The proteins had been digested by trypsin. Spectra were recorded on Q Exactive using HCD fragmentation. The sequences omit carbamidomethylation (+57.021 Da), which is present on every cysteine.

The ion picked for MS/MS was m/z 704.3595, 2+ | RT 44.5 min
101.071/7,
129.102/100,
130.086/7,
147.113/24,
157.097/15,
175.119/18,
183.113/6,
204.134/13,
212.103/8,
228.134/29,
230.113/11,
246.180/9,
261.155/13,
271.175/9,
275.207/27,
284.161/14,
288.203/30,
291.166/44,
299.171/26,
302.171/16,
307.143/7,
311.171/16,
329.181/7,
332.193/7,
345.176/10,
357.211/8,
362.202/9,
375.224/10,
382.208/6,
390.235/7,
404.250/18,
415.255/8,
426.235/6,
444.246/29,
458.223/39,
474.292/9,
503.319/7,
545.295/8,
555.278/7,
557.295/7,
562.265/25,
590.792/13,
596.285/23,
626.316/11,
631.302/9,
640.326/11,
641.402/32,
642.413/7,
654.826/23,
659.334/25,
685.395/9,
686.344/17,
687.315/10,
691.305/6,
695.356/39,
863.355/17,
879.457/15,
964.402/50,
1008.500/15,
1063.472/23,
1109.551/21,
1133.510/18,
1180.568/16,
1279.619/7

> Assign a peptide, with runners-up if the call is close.
1. VGAATETEMKDKK [0.99]

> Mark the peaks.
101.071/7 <none>,
129.102/100 <a2>,
130.086/7 <y1-NH3>,
147.113/24 <y1>,
157.097/15 <b2>,
175.119/18 <none>,
183.113/6 <none>,
204.134/13 <none>,
212.103/8 <none>,
228.134/29 <b3>,
230.113/11 <none>,
246.180/9 <none>,
261.155/13 <none>,
271.175/9 <a4>,
275.207/27 <y2>,
284.161/14 <none>,
288.203/30 <none>,
291.166/44 <none>,
299.171/26 <b4>,
302.171/16 <none>,
307.143/7 <none>,
311.171/16 <none>,
329.181/7 <none>,
332.193/7 <none>,
345.176/10 <none>,
357.211/8 <none>,
362.202/9 <none>,
375.224/10 <none>,
382.208/6 <b5-H2O>,
390.235/7 <y3>,
404.250/18 <none>,
415.255/8 <none>,
426.235/6 <none>,
444.246/29 <none>,
458.223/39 <none>,
474.292/9 <none>,
503.319/7 <none>,
545.295/8 <none>,
555.278/7 <y9^2+>,
557.295/7 <none>,
562.265/25 <none>,
590.792/13 <y10^2+>,
596.285/23 <none>,
626.316/11 <y11^2+>,
631.302/9 <b12^2+>,
640.326/11 <none>,
641.402/32 <none>,
642.413/7 <none>,
654.826/23 <y12^2+>,
659.334/25 <none>,
685.395/9 <none>,
686.344/17 <none>,
687.315/10 <none>,
691.305/6 <none>,
695.356/39 <prec-H2O^2+>,
863.355/17 <none>,
879.457/15 <y7>,
964.402/50 <none>,
1008.500/15 <y8>,
1063.472/23 <none>,
1109.551/21 <y9>,
1133.510/18 <b11>,
1180.568/16 <none>,
1279.619/7 <none>

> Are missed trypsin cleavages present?
Yes, 2; the enzyme did not cut after K10 and K12.

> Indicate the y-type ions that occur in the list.
y1, y2, y3, y7, y8, y9, y10, y11 and y12.